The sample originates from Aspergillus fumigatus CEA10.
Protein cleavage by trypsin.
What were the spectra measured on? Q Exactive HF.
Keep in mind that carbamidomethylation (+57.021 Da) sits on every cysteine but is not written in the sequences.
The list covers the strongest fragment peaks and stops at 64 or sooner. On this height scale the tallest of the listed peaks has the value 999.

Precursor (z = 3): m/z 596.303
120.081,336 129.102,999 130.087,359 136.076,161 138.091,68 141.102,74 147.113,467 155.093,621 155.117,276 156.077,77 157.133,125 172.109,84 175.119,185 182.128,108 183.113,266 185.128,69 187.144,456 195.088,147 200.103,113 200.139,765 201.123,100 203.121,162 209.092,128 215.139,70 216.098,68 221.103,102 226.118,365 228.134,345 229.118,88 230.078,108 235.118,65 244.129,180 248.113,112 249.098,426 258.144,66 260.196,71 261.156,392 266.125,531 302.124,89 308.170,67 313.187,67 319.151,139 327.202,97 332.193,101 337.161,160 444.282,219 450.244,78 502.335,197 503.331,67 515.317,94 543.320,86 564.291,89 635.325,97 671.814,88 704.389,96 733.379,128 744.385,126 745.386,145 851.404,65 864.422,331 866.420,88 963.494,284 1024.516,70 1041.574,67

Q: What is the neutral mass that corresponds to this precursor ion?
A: In daltons, 1785.887, from (m/z − 1.00728) × 3.

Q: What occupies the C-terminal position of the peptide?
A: K, that is, lysine.

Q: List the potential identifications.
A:
1. HQALGGAQGPHSSNLANK | 0.99

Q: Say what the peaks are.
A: y1-H2O = 129.102 | y1-NH3 = 130.087 | y1 = 147.113 | internal LGG = 228.134 | y2-NH3 = 244.129 | b2-H2O = 248.113 | b2-NH3 = 249.098 | y2 = 261.156 | b2 = 266.125 | internal QAL = 313.187 | b3-H2O = 319.151 | y3 = 332.193 | b3 = 337.161 | b4 = 450.244 | b6 = 564.291 | b7 = 635.325 | b14++ = 671.814 | y7 = 733.379 | y10 = 1024.516

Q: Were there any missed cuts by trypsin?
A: No missed sites.

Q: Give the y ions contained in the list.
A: y1, y2, y3, y7 and y10.

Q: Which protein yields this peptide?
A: Cell surface protein (KXV57_000231, A0A229WIY5), residues 296 to 313.

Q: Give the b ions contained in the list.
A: b2, b3, b4, b6, b7 and b14.